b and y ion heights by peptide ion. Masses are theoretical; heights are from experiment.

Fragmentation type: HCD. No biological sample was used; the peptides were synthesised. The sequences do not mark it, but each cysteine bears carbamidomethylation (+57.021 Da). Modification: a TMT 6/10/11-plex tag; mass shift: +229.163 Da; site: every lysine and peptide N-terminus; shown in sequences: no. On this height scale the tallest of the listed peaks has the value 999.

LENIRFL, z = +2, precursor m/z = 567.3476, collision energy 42
132.102/50 <y(1)>
279.170/160 <y(2)>
343.254/290 <b(1)>
428.266/280 <b(5) 2+>
435.271/100 <y(3)>
472.297/470 <b(2)>
501.800/20 <b(6) 2+>
548.355/70 <y(4)>
586.340/999 <b(3)>
662.398/160 <y(5)>
699.424/250 <b(4)>
791.441/130 <y(6)>

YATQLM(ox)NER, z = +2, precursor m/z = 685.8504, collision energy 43
175.119/999 <y(1)>
304.162/140 <y(2)>
393.234/559 <b(1)>
418.204/210 <y(3)>
464.271/420 <b(2)>
565.318/360 <b(3)>
693.377/579 <b(4)>
806.461/200 <b(5)>
978.467/10 <y(8)>

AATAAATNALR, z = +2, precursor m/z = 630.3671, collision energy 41
175.119/999 <y(1)>
301.207/639 <b(1)>
359.240/110 <y(3)>
372.244/430 <b(2)>
394.225/140 <y(8) 2+>
473.292/420 <b(3)>
544.329/529 <b(4)>
574.331/100 <y(5)>
615.366/839 <b(5)>
645.368/140 <y(6)>
686.403/629 <b(6)>
716.405/150 <y(7)>
787.451/460 <b(7)>
888.490/270 <y(9)>
901.494/180 <b(8)>
959.527/210 <y(10)>
972.531/160 <b(9)>

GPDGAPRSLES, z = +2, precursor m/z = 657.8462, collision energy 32
235.092/20 <y(2)>
287.192/160 <b(1)>
440.746/190 <b(7) 2+>
484.262/70 <b(8) 2+>
499.271/999 <b(3)>
540.804/80 <b(9) 2+>
556.293/40 <b(4)>
605.325/649 <b(10) 2+>
627.330/330 <b(5)>
688.362/70 <y(6)>
759.400/20 <y(7)>
816.421/789 <y(8)>
931.448/10 <y(9)>
1028.501/100 <y(10)>

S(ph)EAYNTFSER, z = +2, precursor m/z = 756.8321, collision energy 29
175.119/999 <y(1)>
304.162/100 <y(2)>
391.194/200 <y(3)>
397.169/440 <b(1)>
526.211/160 <b(2)>
538.262/250 <y(4)>
597.248/220 <b(3)>
639.310/210 <y(5)>
753.353/290 <y(6)>
760.312/200 <b(4)>
874.355/210 <b(5)>
916.416/340 <y(7)>
987.453/539 <y(8)>
1116.496/430 <y(9)>